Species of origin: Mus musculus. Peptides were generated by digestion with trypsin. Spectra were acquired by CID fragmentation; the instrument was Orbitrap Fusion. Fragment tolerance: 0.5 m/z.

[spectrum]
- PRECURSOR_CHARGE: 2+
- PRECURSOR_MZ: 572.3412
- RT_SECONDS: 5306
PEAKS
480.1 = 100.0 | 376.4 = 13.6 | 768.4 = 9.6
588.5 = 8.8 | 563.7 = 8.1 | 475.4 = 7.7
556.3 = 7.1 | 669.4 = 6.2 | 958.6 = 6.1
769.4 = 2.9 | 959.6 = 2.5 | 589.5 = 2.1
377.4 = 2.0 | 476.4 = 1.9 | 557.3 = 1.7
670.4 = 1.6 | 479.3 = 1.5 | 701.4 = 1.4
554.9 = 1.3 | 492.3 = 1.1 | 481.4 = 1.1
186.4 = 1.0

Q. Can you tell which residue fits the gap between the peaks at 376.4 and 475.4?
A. Observed difference: 99.0. Matching residue: valine (V). Residue mass: 99.1.

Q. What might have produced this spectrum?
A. GQPC(cam)ILVK(tmt) (99%)

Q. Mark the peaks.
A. {"376.4": "y1+", "377.4": "y1+ iso1", "475.4": "y2+", "476.4": "y2+ iso1", "480.1": "y6++", "556.3": "b5+", "557.3": "b5+ iso1", "563.7": "precursor-H2O++", "588.5": "y3+", "589.5": "y3+ iso1", "669.4": "b6+", "670.4": "b6+ iso1", "768.4": "b7+", "769.4": "b7+ iso1", "958.6": "y6+", "959.6": "y6+ iso1"}